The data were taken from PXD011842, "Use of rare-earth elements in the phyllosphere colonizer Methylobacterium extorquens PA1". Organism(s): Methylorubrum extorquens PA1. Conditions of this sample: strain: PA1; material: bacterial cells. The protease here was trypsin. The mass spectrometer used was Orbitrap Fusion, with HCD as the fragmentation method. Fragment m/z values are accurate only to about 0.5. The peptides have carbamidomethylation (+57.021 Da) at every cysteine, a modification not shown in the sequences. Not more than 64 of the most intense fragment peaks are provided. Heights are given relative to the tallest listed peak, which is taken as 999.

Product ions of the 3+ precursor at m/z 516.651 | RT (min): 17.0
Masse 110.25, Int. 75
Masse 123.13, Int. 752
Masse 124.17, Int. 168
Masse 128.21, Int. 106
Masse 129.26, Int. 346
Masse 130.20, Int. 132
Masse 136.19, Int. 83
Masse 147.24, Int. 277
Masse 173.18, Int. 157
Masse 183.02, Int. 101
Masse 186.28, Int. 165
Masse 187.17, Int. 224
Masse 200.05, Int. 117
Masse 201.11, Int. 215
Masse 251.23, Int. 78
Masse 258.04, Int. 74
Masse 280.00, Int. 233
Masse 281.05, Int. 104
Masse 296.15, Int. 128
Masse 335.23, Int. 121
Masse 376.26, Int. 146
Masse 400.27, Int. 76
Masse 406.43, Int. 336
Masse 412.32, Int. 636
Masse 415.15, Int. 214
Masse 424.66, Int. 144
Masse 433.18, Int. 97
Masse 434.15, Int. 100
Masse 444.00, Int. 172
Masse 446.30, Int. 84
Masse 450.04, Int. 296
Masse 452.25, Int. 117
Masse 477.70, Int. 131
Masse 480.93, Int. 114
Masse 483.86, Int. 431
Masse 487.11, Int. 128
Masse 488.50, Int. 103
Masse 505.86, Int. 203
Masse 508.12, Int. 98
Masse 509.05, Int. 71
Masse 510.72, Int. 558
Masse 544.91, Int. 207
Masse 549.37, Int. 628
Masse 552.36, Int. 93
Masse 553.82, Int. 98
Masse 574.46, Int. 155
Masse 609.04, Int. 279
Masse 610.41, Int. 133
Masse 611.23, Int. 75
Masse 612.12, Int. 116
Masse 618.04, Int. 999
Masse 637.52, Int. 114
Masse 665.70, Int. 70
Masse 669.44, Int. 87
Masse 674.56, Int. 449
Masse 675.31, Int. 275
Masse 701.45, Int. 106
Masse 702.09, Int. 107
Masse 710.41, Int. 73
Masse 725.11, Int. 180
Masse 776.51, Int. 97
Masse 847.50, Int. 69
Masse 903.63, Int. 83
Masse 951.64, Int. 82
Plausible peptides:
1. VTIHSGRPGVVIGKK - 0.99
Mods: none; Elemental formula: C69H122N22O18; Monoisotopic mass: 1546.9307 Da; Share of listed intensity explained: 54%; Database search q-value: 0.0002; Observed mass: 1546.931 Da
Labelled peaks: 110.25 [imm H], 147.24 [y1], 173.18 [a2], 183.02 [b2-H2O], 201.11 [b2], 251.23 [b7^3], 258.04 [y2-NH3], 296.15 [b3-H2O], 376.26 [b7^2], 406.43 [b12^3], 412.32 [y12^3], 424.66 [b8^2], 433.18 [b4-H2O], 477.70 [y9^2 or y14-H2O^3], 483.86 [y14^3], 505.86 [y10^2], 510.72 [prec-H2O^3], 549.37 [y11^2], 552.36 [b11^2], 609.04 [b12^2 or y12-H2O^2], 618.04 [y12^2], 637.52 [b13^2], 665.70 [y13-H2O^2], 674.56 [y13^2], 701.45 [b14^2], 725.11 [y14^2]